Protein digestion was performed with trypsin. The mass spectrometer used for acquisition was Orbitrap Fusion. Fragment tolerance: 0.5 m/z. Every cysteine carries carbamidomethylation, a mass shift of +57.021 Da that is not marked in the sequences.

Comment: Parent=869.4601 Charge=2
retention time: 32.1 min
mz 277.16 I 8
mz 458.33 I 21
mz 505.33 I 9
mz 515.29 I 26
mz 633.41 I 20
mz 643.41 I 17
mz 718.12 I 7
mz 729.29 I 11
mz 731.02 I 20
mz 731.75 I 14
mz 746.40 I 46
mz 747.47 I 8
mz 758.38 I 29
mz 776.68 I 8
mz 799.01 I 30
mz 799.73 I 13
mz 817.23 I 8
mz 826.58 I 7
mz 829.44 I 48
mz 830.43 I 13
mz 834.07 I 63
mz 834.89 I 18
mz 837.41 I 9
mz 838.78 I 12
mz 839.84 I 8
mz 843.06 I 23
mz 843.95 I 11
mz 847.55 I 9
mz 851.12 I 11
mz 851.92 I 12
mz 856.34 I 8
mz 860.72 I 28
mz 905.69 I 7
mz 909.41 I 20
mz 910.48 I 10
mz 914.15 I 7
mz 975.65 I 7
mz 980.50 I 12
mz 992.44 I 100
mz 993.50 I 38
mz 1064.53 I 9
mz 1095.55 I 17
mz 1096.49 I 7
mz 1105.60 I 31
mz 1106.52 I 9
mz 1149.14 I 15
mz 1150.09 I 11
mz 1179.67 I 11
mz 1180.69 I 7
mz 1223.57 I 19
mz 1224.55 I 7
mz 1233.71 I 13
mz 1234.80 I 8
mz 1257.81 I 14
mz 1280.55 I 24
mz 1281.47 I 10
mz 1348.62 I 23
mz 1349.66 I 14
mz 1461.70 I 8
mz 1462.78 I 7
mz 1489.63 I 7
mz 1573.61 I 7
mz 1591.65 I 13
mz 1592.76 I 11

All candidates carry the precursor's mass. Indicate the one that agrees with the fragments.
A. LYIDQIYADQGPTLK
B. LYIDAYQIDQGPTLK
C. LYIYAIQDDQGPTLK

(A)
How many b and y ions does each candidate match? 21 for A, 15 for B and 13 for C.

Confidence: 99%
Annotated peaks: {"y9": 992.44, "y8": 829.44, "b6": 746.40, "y9 13C": 993.50, "y10": 1105.60, "y7": 758.38, "prec-H2O²⁺": 860.72, "y5": 515.29, "b11": 1280.55, "y12": 1348.62, "y4": 458.33, "b5": 633.41, "b7": 909.41, "b10": 1223.57, "b9": 1095.55, "y6": 643.41, "y12 13C": 1349.66, "y11": 1233.71, "y8 13C": 830.43, "b14": 1591.65, "b8": 980.50, "b6-NH3": 729.29, "b14 13C": 1592.76, "b7 13C": 910.48, "b11 13C": 1281.47, "b4": 505.33, "y10 13C": 1106.52, "y11 13C": 1234.80, "b2": 277.16, "b6 13C": 747.47, "b10 13C": 1224.55, "b9 13C": 1096.49}